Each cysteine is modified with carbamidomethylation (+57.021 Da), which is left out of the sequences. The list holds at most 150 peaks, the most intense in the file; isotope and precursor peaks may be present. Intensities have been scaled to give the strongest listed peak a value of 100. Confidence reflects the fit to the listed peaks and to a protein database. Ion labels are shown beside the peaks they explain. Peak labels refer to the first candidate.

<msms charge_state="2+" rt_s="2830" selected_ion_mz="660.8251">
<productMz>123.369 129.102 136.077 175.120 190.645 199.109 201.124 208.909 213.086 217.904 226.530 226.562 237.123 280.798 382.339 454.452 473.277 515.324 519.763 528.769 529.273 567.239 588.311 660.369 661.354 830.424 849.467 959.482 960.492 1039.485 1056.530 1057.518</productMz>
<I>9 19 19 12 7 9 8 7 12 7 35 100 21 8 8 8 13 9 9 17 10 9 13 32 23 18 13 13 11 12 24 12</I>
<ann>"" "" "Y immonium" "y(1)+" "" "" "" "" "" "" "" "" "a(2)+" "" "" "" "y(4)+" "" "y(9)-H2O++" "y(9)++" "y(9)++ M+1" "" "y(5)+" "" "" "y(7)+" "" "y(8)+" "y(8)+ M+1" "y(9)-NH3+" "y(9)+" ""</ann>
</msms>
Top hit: YTPEELDGLQR (prob. 0.99)
Mods: none
Elemental formula: C57H89N15O21
Precursor mass error: -0.1 ppm
Explained intensity: 37%
Backbone bonds with an ion: 6 of 10
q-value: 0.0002
Observed mass: 1319.636 Da
Order taken from the database: Y1-T2, E5-L6, G8-Q10

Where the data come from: This sample is of Fomitopsis pinicola origin. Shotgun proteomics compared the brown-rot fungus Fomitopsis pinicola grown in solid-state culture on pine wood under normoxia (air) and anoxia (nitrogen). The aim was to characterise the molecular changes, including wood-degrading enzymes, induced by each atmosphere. Peptides were generated by digestion with trypsin. Spectrometer: Orbitrap Exploris 480.